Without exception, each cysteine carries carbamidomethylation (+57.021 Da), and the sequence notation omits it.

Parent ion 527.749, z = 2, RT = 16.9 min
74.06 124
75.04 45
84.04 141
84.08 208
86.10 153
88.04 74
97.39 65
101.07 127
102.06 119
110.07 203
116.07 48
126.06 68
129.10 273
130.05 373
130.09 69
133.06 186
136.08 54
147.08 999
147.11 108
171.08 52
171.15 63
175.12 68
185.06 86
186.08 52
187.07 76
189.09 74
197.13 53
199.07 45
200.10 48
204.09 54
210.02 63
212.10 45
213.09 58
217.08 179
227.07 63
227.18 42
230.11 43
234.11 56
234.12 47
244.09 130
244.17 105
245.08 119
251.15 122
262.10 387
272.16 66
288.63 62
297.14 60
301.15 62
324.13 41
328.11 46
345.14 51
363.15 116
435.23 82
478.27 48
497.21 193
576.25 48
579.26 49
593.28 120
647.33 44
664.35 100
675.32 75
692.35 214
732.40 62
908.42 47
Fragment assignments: 147.08 [y1] | 262.10 [y2] | 363.15 [y3] | 251.15 [b2] | 593.28 [b6] | 297.14 [b6++] | 692.35 [b7] | 908.42 [b9] | 130.05 [y1-NH3] | 244.09 [y2-H2O] | 245.08 [y2-NH3] | 345.14 [y3-H2O] | 576.25 [b6-NH3] | 288.63 [b6-NH3++] | 675.32 [b7-NH3] | 664.35 [a7] | 189.09 [internal-TD-CO] | 199.07 [internal-TD-H2O] | 217.08 [internal-TD] | 74.06 [Imm-T] | 84.04 [Imm-Q-NH3] | 86.10 [Imm-L/I] | 88.04 [Imm-D] | 101.07 [Imm-Q] | 110.07 [Imm-H]
ID: IHGNNGVTDQ (99%)
Chemical formula: C42H67N15O17
Intensity explained: 58%
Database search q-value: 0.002
Observed mass: 1053.483 Da

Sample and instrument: The origin of the sample is Porites lobata. Sample conditions: material: coral fragment; extract: host S9 post-mitochondrial protein fraction, tryptic digest. Digestion enzyme: trypsin. Measured on Q Exactive (HCD).